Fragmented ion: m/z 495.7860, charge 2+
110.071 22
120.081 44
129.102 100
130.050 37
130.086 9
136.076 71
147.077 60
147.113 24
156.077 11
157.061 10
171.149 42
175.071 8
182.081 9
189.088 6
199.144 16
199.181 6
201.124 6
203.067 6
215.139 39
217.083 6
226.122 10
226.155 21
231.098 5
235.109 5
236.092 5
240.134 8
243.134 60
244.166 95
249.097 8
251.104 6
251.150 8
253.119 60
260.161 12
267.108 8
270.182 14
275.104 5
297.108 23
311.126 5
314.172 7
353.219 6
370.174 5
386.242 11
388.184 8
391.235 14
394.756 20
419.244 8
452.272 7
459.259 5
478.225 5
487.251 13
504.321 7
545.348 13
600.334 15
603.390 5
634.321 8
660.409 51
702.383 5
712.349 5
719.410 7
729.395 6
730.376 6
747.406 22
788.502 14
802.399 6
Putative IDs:
1. SDKGVLFPK | 99%
Modified residues: none | Monoisotopic mass: 989.5546 Da | Error: +2.9 ppm | Matched intensity: 46% | Cleavages seen: 8 of 8 | From protein: Fructose-bisphosphate aldolase B (aldob, Q8JH71) | Species: Danio rerio
Peak labels:
110.071 22 ?
120.081 44 Imm-F
129.102 100 y1-18
130.050 37 ?
130.086 9 y1-17
136.076 71 ?
147.077 60 ?
147.113 24 y1
156.077 11 ?
157.061 10 ?
171.149 42 ?
175.071 8 a2
182.081 9 ?
189.088 6 ?
199.144 16 ?
199.181 6 ?
201.124 6 ?
203.067 6 b2
215.139 39 ?
217.083 6 ?
226.122 10 ?
226.155 21 y2-18
231.098 5 ?
235.109 5 ?
236.092 5 ?
240.134 8 ?
243.134 60 ?
244.166 95 y2
249.097 8 ?
251.104 6 ?
251.150 8 ?
253.119 60 ?
260.161 12 ?
267.108 8 ?
270.182 14 internal GVL
275.104 5 ?
297.108 23 ?
311.126 5 ?
314.172 7 ?
353.219 6 ?
370.174 5 b4-18
386.242 11 y7-17(2+)
388.184 8 b4
391.235 14 y3
394.756 20 y7(2+)
419.244 8 ?
452.272 7 y8(2+)
459.259 5 a5
478.225 5 ?
487.251 13 b5
504.321 7 y4
545.348 13 ?
600.334 15 b6
603.390 5 y5
634.321 8 ?
660.409 51 y6
702.383 5 ?
712.349 5 ?
719.410 7 a7
729.395 6 b7-18
730.376 6 b7-17
747.406 22 b7
788.502 14 y7
802.399 6 ?

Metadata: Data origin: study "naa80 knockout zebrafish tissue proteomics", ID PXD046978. Organism: Danio rerio. Experimental condition: material: gut; genotype: wild type. Peptides were produced with trypsin as the protease. How were the spectra acquired? On Orbitrap Exploris 480, using HCD.